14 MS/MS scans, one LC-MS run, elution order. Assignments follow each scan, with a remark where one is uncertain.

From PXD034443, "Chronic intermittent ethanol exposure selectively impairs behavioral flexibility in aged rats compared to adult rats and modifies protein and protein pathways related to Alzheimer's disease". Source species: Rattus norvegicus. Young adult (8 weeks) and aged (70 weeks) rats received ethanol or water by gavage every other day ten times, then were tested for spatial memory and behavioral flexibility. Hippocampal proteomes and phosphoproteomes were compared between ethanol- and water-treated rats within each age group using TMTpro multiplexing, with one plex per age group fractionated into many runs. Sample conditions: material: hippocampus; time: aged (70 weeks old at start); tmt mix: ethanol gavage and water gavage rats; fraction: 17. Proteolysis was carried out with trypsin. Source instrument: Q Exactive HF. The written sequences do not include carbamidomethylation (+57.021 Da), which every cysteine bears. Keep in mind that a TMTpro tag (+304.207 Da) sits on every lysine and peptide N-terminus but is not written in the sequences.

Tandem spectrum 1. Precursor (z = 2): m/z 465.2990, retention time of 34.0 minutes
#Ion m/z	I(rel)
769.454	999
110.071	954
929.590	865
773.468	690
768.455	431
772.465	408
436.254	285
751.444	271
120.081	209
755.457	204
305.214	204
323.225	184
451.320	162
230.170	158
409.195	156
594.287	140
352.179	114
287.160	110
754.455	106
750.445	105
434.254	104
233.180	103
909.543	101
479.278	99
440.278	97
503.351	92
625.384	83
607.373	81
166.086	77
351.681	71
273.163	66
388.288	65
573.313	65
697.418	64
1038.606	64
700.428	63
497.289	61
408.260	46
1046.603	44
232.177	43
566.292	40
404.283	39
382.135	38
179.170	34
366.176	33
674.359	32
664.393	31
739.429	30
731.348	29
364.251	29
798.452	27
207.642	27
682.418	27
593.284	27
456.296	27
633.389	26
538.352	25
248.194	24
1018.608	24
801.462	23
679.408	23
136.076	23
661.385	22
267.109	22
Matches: unknown
Neutral mass: 928.583 Da

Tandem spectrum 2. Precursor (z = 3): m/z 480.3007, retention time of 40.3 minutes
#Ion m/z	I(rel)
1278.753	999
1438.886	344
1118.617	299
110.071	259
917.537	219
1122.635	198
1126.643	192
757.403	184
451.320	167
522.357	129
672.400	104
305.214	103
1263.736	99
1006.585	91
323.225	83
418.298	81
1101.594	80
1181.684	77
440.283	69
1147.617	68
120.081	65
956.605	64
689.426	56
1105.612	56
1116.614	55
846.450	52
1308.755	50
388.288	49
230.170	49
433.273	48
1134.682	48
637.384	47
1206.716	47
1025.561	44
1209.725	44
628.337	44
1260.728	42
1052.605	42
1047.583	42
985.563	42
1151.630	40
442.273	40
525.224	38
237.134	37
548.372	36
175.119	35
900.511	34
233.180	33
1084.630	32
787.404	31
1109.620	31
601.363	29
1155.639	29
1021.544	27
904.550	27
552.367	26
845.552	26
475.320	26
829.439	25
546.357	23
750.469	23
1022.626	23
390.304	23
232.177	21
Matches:
#1 IRDLDAK	85%
Monoisotopic mass: 1437.8801 Da
Precursor mass error: +0.1 ppm
Backbone bonds with an ion: 5 of 6
Neutral mass: 1437.880 Da
Ions assigned: whole tag = 305.214 | a1 = 390.304 | b1 = 418.298 | y1 = 451.320 | y2 = 522.357 | y3 = 637.384 | b3-NH3 = 672.400 | b3 = 689.426 | y4 = 750.469 | b5-NH3 = 900.511 | b5 = 917.537 | parent = 1438.886

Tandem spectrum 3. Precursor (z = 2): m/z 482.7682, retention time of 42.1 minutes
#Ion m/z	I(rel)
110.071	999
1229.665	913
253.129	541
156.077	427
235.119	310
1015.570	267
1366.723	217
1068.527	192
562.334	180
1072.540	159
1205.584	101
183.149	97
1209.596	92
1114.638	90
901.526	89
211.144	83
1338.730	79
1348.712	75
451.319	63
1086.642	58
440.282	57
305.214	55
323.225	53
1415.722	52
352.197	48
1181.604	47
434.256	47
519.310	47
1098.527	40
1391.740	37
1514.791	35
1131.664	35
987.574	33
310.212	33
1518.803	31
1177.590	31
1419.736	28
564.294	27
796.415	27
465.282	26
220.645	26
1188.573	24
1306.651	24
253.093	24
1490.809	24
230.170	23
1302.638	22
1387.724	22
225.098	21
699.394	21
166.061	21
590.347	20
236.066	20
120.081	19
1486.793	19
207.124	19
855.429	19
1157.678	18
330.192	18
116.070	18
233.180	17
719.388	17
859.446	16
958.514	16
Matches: no confident match
Neutral mass: 963.522 Da

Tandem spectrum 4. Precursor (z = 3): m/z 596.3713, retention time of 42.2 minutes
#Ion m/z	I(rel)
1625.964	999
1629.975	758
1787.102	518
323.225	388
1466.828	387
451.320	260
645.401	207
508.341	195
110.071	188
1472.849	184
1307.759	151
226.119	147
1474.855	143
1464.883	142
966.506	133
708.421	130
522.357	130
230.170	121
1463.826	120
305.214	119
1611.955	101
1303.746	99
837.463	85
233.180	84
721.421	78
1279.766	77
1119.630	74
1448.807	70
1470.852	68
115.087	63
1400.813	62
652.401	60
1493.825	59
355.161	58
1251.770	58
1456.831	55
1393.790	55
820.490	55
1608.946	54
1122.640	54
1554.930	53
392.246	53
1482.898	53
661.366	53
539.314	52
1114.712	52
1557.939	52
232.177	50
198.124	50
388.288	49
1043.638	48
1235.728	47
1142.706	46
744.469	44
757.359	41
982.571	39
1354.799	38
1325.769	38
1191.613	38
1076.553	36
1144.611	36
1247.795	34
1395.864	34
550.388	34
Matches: none found
Neutral mass: 1786.092 Da

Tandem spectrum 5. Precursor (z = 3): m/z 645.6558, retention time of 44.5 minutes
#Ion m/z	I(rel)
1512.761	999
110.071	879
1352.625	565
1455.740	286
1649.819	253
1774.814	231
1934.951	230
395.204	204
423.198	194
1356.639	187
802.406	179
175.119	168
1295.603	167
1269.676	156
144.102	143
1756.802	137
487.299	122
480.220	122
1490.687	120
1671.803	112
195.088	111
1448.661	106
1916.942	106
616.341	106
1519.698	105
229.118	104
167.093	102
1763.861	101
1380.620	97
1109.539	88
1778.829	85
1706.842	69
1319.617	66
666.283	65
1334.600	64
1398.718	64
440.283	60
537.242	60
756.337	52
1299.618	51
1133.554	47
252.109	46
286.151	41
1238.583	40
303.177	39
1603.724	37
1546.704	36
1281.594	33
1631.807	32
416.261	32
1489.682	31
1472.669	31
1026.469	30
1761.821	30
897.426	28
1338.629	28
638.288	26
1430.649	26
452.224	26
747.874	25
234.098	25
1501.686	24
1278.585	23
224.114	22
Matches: unassigned
Neutral mass: 1933.946 Da

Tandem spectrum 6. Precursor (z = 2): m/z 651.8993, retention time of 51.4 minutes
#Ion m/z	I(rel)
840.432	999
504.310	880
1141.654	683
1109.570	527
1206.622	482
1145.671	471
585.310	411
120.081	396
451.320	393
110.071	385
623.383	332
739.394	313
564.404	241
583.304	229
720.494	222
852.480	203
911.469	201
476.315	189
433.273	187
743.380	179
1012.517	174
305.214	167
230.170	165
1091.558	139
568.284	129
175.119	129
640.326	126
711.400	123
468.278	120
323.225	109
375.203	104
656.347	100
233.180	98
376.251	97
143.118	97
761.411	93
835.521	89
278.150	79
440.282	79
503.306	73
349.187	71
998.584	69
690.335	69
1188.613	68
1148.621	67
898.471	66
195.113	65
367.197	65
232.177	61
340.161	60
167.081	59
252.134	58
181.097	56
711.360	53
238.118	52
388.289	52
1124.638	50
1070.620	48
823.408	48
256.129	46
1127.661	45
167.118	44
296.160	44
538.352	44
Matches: unassigned
Neutral mass: 1301.784 Da

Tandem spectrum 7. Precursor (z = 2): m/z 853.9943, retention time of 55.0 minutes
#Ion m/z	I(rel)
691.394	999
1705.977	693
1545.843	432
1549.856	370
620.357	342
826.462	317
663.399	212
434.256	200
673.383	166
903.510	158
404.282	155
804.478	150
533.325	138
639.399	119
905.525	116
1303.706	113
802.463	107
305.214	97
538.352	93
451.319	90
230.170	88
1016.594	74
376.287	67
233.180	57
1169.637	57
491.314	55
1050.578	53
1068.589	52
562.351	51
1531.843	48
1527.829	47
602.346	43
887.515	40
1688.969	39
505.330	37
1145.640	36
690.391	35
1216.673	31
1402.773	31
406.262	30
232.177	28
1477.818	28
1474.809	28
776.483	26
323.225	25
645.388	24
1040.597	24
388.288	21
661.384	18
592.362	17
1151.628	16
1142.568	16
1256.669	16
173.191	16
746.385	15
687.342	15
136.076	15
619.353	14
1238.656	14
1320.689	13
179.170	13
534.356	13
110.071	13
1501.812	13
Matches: unidentified
Neutral mass: 1705.974 Da

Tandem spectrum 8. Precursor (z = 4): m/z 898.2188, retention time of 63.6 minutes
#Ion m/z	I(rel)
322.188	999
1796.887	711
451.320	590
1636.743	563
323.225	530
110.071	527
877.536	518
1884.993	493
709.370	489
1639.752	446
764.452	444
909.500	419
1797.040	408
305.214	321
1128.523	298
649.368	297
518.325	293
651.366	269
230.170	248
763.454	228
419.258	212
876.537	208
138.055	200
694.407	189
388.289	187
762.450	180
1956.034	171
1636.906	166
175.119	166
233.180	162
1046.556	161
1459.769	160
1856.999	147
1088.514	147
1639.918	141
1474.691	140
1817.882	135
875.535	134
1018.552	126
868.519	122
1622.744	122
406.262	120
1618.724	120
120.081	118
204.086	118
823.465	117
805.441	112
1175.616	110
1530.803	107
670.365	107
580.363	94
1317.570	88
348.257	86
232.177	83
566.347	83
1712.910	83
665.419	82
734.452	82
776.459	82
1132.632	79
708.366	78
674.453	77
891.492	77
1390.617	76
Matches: not identified
Neutral mass: 3588.846 Da

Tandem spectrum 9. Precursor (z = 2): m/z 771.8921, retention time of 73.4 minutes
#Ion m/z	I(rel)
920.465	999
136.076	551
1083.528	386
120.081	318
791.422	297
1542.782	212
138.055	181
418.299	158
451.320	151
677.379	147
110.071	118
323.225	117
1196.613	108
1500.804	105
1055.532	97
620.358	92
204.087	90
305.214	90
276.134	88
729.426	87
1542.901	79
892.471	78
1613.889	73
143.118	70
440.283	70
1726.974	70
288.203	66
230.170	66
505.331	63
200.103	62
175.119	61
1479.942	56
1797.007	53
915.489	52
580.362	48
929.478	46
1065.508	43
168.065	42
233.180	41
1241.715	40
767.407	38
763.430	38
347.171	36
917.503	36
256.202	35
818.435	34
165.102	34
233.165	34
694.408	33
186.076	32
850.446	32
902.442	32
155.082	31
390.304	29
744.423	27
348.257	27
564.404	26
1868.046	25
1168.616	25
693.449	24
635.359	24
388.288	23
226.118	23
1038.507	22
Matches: no confident match
Neutral mass: 1541.770 Da

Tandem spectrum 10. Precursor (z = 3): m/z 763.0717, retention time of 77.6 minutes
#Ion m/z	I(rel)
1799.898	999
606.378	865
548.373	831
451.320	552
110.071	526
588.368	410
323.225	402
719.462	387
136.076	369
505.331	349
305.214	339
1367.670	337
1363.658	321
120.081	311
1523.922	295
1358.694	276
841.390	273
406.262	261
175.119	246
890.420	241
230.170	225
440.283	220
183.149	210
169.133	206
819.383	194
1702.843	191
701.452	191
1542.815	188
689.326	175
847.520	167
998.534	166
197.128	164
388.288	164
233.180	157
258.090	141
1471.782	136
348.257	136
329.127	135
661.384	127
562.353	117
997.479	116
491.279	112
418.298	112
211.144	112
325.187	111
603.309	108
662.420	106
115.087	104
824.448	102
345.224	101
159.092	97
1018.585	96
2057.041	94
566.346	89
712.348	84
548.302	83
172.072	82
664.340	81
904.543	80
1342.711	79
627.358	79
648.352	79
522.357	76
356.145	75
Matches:
#1 TLSLDVFDFEDSYK	30%
#2 TLSDLVFDFEDSYK	5%
These differ by one swap of neighbours.
Neutral mass: 2286.193 Da
Ions assigned (first sequence): imm F = 120.081 | imm Y = 136.076 | whole tag = 305.214 | b1 = 406.262 | y1 = 451.320 | b3-H2O = 588.368 | b3 = 606.378 | b4-H2O = 701.452 | b4 = 719.462 | b9 = 1342.711

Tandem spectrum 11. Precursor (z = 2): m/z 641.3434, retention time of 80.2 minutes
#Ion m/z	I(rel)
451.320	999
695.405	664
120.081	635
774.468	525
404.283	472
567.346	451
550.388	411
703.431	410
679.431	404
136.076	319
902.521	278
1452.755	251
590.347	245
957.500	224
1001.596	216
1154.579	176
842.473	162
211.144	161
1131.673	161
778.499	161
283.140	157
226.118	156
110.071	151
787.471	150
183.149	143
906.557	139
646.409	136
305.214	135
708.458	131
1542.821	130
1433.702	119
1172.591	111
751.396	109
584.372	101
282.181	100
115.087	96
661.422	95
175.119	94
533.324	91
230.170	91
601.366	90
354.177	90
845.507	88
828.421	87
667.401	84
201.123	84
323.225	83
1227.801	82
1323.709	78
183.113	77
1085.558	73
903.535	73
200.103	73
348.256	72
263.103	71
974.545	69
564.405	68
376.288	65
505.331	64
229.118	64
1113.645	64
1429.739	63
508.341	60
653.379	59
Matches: no reliable match
Neutral mass: 1280.672 Da
Part of the spectrum fits: DLLQAEQLGSLK (3+, m/z 641.72): y1 = 451.320 | b2 = 533.324 | y2 = 564.405 | b3 = 646.409 | y4 = 708.458 | b4 = 774.468 | b5 = 845.507 | b6 = 974.545

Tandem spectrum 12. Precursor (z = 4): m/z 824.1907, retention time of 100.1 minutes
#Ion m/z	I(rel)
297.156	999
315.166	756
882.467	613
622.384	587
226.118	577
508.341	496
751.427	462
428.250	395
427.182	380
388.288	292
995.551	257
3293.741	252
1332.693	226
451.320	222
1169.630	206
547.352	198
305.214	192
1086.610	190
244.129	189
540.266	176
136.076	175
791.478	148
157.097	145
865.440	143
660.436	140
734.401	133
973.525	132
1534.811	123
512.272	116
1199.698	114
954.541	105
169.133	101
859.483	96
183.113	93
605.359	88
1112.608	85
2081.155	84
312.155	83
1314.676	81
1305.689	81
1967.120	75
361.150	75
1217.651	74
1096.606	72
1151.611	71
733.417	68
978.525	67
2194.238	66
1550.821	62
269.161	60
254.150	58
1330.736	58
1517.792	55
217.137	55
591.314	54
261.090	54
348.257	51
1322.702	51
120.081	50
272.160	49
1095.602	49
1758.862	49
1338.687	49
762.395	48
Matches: not identified
Neutral mass: 3292.734 Da

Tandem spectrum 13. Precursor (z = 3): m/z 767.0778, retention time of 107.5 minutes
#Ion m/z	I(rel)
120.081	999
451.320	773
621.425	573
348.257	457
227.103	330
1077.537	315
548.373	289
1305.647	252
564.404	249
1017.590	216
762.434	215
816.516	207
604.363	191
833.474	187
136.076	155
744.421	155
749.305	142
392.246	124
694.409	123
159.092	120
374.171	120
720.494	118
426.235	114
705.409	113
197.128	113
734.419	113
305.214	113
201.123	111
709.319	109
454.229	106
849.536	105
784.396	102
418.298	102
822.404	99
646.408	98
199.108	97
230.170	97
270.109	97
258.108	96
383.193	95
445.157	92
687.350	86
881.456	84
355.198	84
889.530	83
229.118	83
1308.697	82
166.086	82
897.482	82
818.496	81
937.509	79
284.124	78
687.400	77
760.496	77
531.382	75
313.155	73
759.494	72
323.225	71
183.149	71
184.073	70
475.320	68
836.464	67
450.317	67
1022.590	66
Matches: unknown
Neutral mass: 2298.212 Da

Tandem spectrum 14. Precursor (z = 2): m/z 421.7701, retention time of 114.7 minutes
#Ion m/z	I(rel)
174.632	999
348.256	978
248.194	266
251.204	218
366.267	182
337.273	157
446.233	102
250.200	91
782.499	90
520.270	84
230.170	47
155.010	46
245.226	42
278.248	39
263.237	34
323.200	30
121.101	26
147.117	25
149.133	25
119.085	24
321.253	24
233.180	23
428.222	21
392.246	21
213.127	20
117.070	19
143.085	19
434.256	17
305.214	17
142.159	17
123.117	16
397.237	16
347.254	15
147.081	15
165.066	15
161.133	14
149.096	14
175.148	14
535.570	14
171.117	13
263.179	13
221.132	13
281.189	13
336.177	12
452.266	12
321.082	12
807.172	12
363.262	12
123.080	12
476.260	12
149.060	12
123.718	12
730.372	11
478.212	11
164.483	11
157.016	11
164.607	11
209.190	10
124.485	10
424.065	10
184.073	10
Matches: unidentified
Neutral mass: 841.526 Da